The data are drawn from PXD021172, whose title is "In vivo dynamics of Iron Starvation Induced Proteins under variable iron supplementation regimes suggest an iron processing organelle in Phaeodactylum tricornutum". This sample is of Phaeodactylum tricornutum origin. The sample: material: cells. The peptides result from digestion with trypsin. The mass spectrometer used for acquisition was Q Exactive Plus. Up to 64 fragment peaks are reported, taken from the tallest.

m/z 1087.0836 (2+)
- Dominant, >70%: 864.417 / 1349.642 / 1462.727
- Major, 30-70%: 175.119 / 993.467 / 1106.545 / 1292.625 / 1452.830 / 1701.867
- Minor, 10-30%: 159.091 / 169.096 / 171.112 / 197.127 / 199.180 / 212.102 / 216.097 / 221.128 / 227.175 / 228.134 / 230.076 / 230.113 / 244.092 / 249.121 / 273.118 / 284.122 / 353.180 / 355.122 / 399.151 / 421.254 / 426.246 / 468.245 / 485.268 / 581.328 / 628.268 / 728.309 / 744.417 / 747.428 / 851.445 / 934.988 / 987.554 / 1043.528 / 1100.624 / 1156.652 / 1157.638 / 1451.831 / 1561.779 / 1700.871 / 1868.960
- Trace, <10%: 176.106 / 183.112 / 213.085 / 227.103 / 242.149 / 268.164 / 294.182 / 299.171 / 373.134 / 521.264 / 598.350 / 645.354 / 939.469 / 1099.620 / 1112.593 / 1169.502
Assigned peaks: 175.119 [y1+ +R], 421.254 [y3+ +VF], 864.417 [y8+], 993.467 [y9+ +E], 1106.545 [y10+ +L], 1292.625 [y11+ +W], 1349.642 [y12+ +G], 1462.727 [y13+ +L], 1561.779 [y14+ +V], 227.175 [b2+ +LL], 1701.867 [y16-H2O+], 199.180 [a2+], 171.112 [int. AV], 227.103 [int. EP], 228.134 [int. LN], 273.118 [int. NSA], 159.091 [imm(W)]
Proposed sequence: LLLNSAVLGWLEPSSGDVFR (0.99)
PTMs: none
Formula: C100H157N25O29
Calculated mass: 2172.1579 Da
Precursor mass error: -2.4 ppm
Explained intensity: 50%
Bond coverage: 10 of 19
Organism: Phaeodactylum tricornutum
Order taken from the database: L3-A6, P13-D17, V18-F19